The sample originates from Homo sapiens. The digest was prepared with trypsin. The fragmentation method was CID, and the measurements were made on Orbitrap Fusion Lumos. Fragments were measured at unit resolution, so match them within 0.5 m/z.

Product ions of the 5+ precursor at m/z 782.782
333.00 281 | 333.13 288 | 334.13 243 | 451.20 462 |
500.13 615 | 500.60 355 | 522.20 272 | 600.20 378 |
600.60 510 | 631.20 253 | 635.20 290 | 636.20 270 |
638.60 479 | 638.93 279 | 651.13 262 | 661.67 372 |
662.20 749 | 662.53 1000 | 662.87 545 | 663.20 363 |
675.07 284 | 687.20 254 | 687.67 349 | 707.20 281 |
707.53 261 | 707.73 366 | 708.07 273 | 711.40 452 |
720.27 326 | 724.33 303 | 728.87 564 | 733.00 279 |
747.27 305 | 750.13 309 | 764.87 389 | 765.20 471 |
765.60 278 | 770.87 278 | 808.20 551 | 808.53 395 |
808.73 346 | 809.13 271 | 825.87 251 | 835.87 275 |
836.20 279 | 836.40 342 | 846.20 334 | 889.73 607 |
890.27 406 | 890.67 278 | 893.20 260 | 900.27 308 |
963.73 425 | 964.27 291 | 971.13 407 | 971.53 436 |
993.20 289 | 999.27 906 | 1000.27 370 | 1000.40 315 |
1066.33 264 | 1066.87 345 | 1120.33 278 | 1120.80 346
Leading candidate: [+304.2071]-ADN[+0.9840]NFN[+0.9840]K[+304.2071]EQQNAFYEILNM[+15.9949]PNLNEEQR
Estimated confidence: 10%
Other contenders: [+304.2071]-ADNN[+0.9840]FN[+0.9840]K[+304.2071]EQQNAFYEILNM[+15.9949]PNLNEEQR, 10%; [+304.2071]-ADN[+0.9840]NFNK[+304.2071]EQQN[+0.9840]AFYEILNM[+15.9949]PNLNEEQR, 5%; [+304.2071]-ADNN[+0.9840]FNK[+304.2071]EQQN[+0.9840]AFYEILNM[+15.9949]PNLNEEQR, 5%; anything else, 70%
Peaks accounted for (top candidate):
333.00 281 (?) | 333.13 288 (?) | 334.13 243 (?) | 451.20 462 (?) |
500.13 615 (?) | 500.60 355 (?) | 522.20 272 (?) | 600.20 378 (?) |
600.60 510 (?) | 631.20 253 (?) | 635.20 290 (?) | 636.20 270 (?) |
638.60 479 (?) | 638.93 279 (?) | 651.13 262 (?) | 661.67 372 (?) |
662.20 749 (?) | 662.53 1000 (?) | 662.87 545 (?) | 663.20 363 (?) |
675.07 284 (y5) | 687.20 254 (?) | 687.67 349 (?) | 707.20 281 (?) |
707.53 261 (?) | 707.73 366 (?) | 708.07 273 (?) | 711.40 452 (?) |
720.27 326 (b4) | 724.33 303 (?) | 728.87 564 (?) | 733.00 279 (?) |
747.27 305 (?) | 750.13 309 (?) | 764.87 389 (?) | 765.20 471 (?) |
765.60 278 (?) | 770.87 278 (?) | 808.20 551 (y13++) | 808.53 395 (?) |
808.73 346 (?) | 809.13 271 (?) | 825.87 251 (?) | 835.87 275 (?) |
836.20 279 (?) | 836.40 342 (b9++) | 846.20 334 (?) | 889.73 607 (y14++) |
890.27 406 (?) | 890.67 278 (?) | 893.20 260 (?) | 900.27 308 (?) |
963.73 425 (y15++) | 964.27 291 (?) | 971.13 407 (?) | 971.53 436 (?) |
993.20 289 (b12++) | 999.27 906 (y16++ or y8) | 1000.27 370 (?) | 1000.40 315 (?) |
1066.33 264 (?) | 1066.87 345 (b13++) | 1120.33 278 (y18++) | 1120.80 346 (?)